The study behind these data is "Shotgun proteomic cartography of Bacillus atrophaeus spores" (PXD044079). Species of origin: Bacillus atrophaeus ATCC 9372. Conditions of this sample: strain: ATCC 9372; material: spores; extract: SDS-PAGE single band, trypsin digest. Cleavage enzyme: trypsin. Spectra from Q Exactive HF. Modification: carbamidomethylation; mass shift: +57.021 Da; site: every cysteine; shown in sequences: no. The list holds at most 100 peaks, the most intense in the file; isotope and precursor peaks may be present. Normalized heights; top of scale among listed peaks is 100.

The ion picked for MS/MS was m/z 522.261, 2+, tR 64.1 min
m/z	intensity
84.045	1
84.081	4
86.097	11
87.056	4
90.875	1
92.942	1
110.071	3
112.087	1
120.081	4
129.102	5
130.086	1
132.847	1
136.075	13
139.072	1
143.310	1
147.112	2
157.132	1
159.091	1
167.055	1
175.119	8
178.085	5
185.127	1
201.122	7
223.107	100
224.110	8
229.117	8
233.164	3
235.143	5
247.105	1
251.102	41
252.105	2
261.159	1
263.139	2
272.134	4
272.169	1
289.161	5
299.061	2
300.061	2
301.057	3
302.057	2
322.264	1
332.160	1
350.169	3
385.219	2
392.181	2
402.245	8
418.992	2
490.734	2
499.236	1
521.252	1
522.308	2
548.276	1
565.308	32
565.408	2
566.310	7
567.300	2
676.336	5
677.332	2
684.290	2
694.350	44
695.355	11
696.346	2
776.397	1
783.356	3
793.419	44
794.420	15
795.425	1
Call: SYVEYLNR
ID confidence: almost certain
Alternatives: none
Formula: C47H70N12O15
Monoisotopic mass: 1042.5084 Da
Intensity explained: 85%
Bond coverage: 6 of 7
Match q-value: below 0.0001
Source protein: DNA gyrase subunit B (gyrB, A0ABN3ZGD7)
Position in protein: 228-235
Taxon: Bacillus atrophaeus
Residues the ladder does not order: S1-Y2
Fragment assignments: {"175.12": "y1", "289.16": "y2", "402.25": "y3", "565.31": "y4", "694.35": "y5", "793.42": "y6", "251.10": "b2", "350.17": "b3", "272.13": "y2-NH3", "385.22": "y3-NH3", "548.28": "y4-NH3", "676.34": "y5-H2O", "776.40": "y6-NH3", "332.16": "b3-H2O", "223.11": "a2", "201.12": "int. VE-CO", "229.12": "int. VE", "235.14": "int. YV-CO", "263.14": "int. YV", "392.18": "int. YVE", "84.05": "imm. E-H2O", "86.10": "imm. L/I", "87.06": "imm. N", "112.09": "imm. R-NH3", "136.08": "imm. Y", "224.11": "a2 13C", "252.11": "b2 13C", "566.31": "y4 13C", "695.36": "y5 13C", "794.42": "y6 13C", "795.43": "y6 13C2"}